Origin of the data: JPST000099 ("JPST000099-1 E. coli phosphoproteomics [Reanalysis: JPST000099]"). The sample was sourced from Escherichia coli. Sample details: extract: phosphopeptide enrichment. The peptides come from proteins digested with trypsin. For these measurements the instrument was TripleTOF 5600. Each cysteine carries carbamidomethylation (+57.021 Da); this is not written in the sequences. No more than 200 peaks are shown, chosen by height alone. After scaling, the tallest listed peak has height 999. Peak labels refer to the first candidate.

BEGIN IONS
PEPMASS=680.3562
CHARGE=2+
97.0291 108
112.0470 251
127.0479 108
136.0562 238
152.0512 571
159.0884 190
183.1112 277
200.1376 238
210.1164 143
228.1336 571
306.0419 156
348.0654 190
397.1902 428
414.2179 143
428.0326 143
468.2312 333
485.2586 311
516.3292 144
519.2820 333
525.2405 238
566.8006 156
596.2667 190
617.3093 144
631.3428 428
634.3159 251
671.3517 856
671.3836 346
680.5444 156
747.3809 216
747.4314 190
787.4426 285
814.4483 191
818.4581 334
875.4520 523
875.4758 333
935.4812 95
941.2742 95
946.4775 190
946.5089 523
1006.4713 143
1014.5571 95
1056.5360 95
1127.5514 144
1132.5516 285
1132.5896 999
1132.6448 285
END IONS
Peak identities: a2 at 200.14 | b2 at 228.13 | b3-NH3 at 397.19 | b3 at 414.22 | b4-NH3 at 468.23 | b4 at 485.26 | y5 at 519.28 | b5-NH3 at 525.24 | y6 at 634.32 | p-H2O++ at 671.35 | y7 at 747.38 | y9 at 875.45 | y10 at 946.48 | y11 at 1132.55
Sequence: QVWAGAIDTVGDK
Confidence: almost certain, 99%
Runners-up: none close
Molecular formula: C60H94N16O20
Share of listed intensity explained: 39%
Organism: Escherichia coli